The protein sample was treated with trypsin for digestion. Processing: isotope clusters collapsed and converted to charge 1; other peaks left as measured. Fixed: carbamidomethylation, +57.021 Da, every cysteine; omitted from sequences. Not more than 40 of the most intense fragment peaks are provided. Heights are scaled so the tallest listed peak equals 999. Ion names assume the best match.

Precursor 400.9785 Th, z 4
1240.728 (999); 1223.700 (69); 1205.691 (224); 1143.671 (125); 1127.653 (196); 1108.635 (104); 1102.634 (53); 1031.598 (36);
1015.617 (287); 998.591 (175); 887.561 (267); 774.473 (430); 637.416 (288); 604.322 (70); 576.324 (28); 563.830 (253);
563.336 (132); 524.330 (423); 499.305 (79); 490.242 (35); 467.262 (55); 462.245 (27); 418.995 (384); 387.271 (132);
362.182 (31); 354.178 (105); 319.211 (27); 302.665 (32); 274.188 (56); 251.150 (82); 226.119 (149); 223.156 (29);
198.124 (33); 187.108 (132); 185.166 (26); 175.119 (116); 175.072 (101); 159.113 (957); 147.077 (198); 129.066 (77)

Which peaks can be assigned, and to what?
175.119 → y1
274.188 → y2
387.271 → y3
524.330 → y4
637.416 → y5
319.211 → y5²⁺
774.473 → y6
887.561 → y7
1015.617 → y8
1143.671 → y9
1240.728 → y10
187.108 → b2
998.591 → y8-NH3
563.830 → y9-NH3²⁺
1223.700 → y10-NH3
159.113 → a2
147.077 → internal SS-CO
175.072 → internal SS
198.124 → internal PQ-CO
223.156 → internal LH-CO
226.119 → internal PQ
251.150 → internal LH
354.178 → internal PQQ
467.262 → internal PQQL
604.322 → internal PQQLH

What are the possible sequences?
SVSSPQQLHLHLVR, probability 0.99

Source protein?
long-chain-fatty-acid--CoA ligase (LOC113493061, A0A7E5VEC6, Trichoplusia ni), residues 75 to 88.

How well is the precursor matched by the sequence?
The calculated m/z is 400.9784, so the error is +0.2 ppm.

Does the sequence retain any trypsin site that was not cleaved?
Zero.

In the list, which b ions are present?
b2.